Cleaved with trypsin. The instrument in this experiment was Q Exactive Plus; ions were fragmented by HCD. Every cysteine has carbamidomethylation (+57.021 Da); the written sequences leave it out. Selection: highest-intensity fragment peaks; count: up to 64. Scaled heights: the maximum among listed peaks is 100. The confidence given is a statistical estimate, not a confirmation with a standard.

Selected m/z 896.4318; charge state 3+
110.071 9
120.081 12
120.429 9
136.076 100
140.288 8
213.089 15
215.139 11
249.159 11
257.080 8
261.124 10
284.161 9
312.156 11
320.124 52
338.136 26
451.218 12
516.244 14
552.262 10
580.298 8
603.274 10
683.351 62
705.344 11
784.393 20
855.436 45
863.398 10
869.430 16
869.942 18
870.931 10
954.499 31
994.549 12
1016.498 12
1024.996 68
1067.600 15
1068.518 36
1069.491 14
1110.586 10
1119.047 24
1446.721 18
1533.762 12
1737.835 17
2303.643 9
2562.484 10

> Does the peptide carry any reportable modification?
No, nothing to report.

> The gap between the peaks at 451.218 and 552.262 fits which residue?
The spacing comes out at 101.044. That corresponds to threonine (T), residue mass 101.048.

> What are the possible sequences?
SSYLTSPDVGFSSYELVATPHNTSK - 99%

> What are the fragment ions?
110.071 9 immonium H
120.081 12 immonium F
120.429 9 unknown
136.076 100 immonium Y
140.288 8 unknown
213.089 15 PD internal
215.139 11 LT internal
249.159 11 unknown
257.080 8 unknown
261.124 10 unknown
284.161 9 unknown
312.156 11 PDV internal
320.124 52 b3-H2O
338.136 26 b3
451.218 12 b4
516.244 14 PDVGF internal
552.262 10 b5
580.298 8 unknown
603.274 10 PDVGFS internal
683.351 62 y6
705.344 11 unknown
784.393 20 y7
855.436 45 y8
863.398 10 unknown
869.430 16 y16++
869.942 18 unknown
870.931 10 unknown
954.499 31 y9
994.549 12 unknown
1016.498 12 y19-NH3++
1024.996 68 y19++
1067.600 15 y10
1068.518 36 y20++
1069.491 14 unknown
1110.586 10 unknown
1119.047 24 y21++
1446.721 18 y13
1533.762 12 y14
1737.835 17 y16
2303.643 9 unknown
2562.484 10 unknown

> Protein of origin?
7SK snRNA methylphosphate capping enzyme (MEPCE, Q7L2J0), residues 648 to 672.

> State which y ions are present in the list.
y6, y7, y8, y9, y10, y13, y14, y16, y19, y20 and y21.

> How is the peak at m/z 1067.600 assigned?
m/z 1067.600: y10, the last 10 residues (LVATPHNTSK), charge 1+.